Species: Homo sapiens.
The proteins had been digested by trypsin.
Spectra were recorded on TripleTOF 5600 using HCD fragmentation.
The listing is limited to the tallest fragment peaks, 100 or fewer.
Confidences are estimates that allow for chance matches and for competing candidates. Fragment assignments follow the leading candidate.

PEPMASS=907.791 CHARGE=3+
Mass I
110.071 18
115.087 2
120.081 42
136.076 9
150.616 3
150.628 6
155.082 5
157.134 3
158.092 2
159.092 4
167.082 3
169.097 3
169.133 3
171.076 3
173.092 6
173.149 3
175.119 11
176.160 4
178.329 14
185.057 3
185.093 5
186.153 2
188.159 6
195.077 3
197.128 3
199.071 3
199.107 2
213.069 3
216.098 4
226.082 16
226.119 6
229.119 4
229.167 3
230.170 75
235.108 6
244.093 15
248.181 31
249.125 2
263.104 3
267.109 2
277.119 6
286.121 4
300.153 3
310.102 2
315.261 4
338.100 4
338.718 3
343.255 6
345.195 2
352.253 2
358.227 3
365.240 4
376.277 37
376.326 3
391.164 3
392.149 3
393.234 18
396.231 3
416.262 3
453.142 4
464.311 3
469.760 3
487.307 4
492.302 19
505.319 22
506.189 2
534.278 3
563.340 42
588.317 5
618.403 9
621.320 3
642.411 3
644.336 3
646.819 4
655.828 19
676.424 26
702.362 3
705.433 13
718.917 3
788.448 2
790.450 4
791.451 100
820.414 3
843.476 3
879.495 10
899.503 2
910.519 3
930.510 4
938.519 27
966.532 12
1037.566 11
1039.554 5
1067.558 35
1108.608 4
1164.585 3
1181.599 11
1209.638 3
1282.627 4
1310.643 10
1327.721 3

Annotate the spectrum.
  376.277 y(1) +K[+229.1629]
  505.319 y(2) +E
  618.403 y(3) +L
  705.433 y(4) +S
  879.495 y(6) +SS
  966.532 y(7) +S
  1037.566 y(8) +A
  1108.608 y(9) +A
  393.234 b(1) +[+229.1629]-Y
  492.302 b(2) +V
  563.340 b(3) +A
  676.424 b(4) +L
  791.451 b(5) +D
  938.519 b(6) +F
  1067.558 b(7) +E
  1181.599 b(8) +N
  1310.643 b(9) +E
  487.307 y(2)-H2O
  1164.585 b(8)-NH3
  365.240 a(1)
  464.311 a(2)
  910.519 a(6)
  155.082 internal AT-H2O
  173.092 internal AT
  216.098 internal EN-CO
  226.082 internal EN-H2O
  229.119 internal LD
  235.108 internal DF-CO
  244.093 internal EN
  249.125 internal FE-CO
  263.104 internal DF
  277.119 internal FE
  300.153 internal ALD
  391.164 internal FEN
  506.189 internal DFEN
  120.081 immonium F
  136.076 immonium Y
  230.170 tag ion

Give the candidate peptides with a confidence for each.
[+229.1629]-YVALDFENEMATAASSSSLEK[+229.1629]
Estimated confidence: very strong, 99%

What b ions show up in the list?
b1, b2, b3, b4, b5, b6, b7, b8 and b9.

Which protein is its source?
Actin, alpha skeletal muscle (ACTA1, P68133), residues 220 to 240; it is shared, with other genes numbering 3.